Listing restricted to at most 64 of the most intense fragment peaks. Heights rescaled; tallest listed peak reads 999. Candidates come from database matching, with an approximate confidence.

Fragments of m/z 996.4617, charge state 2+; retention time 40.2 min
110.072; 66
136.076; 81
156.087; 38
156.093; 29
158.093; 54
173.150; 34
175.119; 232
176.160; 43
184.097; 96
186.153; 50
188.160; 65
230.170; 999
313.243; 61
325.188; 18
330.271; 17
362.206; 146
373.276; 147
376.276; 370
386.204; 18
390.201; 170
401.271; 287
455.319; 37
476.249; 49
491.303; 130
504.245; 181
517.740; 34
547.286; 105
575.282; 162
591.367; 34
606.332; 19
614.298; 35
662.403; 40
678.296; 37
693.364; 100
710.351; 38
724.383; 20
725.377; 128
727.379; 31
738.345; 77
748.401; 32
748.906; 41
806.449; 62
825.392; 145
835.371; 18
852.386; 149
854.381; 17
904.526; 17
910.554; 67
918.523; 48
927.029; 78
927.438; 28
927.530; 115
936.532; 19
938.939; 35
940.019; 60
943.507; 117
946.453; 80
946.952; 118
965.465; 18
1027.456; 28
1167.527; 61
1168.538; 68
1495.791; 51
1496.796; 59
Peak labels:
- 175.12: y1 +R
- 825.39: y5
- 1027.46: y7 +SD
- 390.20: b1 +[TMT6plex]-C[Carbamidomethyl]
- 504.25: b2 +N
- 575.28: b3 +A
- 738.35: b4 +Y
- 852.39: b5 +N
- 965.47: b6 +I
- 1167.53: b8 +SD
- 158.09: y1-17
- 386.20: y2-17
- 362.21: a1
- 476.25: a2
- 547.29: a3
- 710.35: a4
- 136.08: immonium Y
- 230.17: cleaved tag
- 1168.54: b8 M+1
Leading candidate: [TMT6plex]-C[Carbamidomethyl]NAYNISDVC[Carbamidomethyl]YK[Succinyl]R
Confidence: 0.90
Not ruled out: -
Modifications: a TMT 6/10/11-plex tag on the N-terminus, carbamidomethylation on C1, carbamidomethylation on C10 and succinylation on K12
Elemental formula: C81[13C]4H131N22[15N]O28S2
Calculated mass: 1990.9080 Da
Mass error: +0.4 ppm
Backbone bonds with an ion: 8 of 12
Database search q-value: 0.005
Precursor neutral mass: 1990.909 Da

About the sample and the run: The sample analysed here came from Mus musculus. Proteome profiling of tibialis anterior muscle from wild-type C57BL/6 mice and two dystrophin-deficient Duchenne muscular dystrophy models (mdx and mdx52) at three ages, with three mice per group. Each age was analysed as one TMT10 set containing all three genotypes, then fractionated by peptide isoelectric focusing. The sample: strain: C57BL/6 background; material: tibialis anterior muscle; health: mixed: healthy and Duchenne muscular dystrophy models; multiplexed genotypes: wild type, mdx, mdx52 (3 mice each); fraction: IEF fraction 43. Digest: trypsin. The spectra come from Q Exactive, and fragmentation was by HCD.